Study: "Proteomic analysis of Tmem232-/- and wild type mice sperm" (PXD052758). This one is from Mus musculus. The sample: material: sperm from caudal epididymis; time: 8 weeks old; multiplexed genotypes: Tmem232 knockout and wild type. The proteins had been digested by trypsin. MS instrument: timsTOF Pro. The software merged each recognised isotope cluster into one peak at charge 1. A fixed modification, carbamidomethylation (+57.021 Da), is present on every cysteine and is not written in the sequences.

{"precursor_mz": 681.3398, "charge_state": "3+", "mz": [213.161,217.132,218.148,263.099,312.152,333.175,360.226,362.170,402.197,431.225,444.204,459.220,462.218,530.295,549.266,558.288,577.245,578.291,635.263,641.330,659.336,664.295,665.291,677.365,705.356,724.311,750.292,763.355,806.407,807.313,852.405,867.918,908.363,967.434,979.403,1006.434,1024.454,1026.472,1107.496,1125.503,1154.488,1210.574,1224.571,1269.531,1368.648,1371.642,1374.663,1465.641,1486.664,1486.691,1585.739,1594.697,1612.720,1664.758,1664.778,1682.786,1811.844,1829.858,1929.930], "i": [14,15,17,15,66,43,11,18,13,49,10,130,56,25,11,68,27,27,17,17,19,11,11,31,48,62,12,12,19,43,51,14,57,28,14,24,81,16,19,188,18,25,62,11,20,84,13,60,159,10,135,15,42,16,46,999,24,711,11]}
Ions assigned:
ion	m/z
b2	213.161
y2	218.148
int DF	263.099
int PVD	312.152
y3	333.175
b3	360.226
int VDF	362.170
int TGDK	402.197
y4-H2O	444.204
int FPVD	459.220
y4	462.218
int PVDFV	558.288
y5	577.245
int PVDFVT	659.336
y6	724.311
y7	852.405
y8	967.434
y9-H2O	1006.434
y9	1024.454
y10-H2O	1107.496
y10	1125.503
y11	1224.571
y12	1371.642
y13	1486.664
y14	1585.739
y15-H2O	1664.778
y15	1682.786
y16-H2O	1811.844
y16	1829.858
Putative peptide: IVFPVDFVTGDKFDEN[Deamidated]AK - 99%
Monoisotopic mass: 2041.0044 Da | Precursor mass error: -3.4 ppm | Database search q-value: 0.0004 | Protein match: Phosphoglycerate kinase 2 (Pgk2, P09041) | Location: 280-297 | Measured neutral mass: 2040.998 Da